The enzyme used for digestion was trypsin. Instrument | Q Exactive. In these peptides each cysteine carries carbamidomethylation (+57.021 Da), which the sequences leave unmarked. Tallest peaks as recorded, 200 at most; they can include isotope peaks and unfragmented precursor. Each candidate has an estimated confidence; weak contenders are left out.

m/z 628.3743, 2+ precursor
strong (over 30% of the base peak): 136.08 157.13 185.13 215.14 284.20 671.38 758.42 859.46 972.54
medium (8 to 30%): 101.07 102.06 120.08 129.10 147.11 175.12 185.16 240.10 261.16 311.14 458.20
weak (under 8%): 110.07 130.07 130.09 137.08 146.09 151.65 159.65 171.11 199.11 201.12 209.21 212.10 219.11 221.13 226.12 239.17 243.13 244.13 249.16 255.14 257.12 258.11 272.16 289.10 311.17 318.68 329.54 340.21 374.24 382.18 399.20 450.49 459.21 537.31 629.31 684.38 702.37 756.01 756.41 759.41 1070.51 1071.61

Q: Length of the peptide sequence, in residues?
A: Peptide length = 13 residues.

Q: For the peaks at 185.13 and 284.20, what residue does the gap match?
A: gap=99.07; residue=valine (V); residue mass=99.07

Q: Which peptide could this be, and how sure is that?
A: IAVITSPTGAAVR
Match confidence: 99%
Also possible: nothing close

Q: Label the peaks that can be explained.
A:
  157.13 a2
  171.11 int(AV)
  175.12 y1
  185.13 b2
  199.11 int(PT)
  215.14 int(IT)
  284.20 b3
  671.38 y7
  758.42 y8
  859.46 y9
  972.54 y10
  1071.61 y11

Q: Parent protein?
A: Exodeoxyribonuclease 7 large subunit (xseA, A0A0B7GQH9, Treponema phagedenis), residues 137 to 149; number of other genes with the same peptide: 1.

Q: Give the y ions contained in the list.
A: y1, y7, y8, y9, y10 and y11.

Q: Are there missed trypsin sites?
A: Zero.

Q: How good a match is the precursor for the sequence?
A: Referenced to the computed m/z of 628.3721, the error is +3.5 ppm.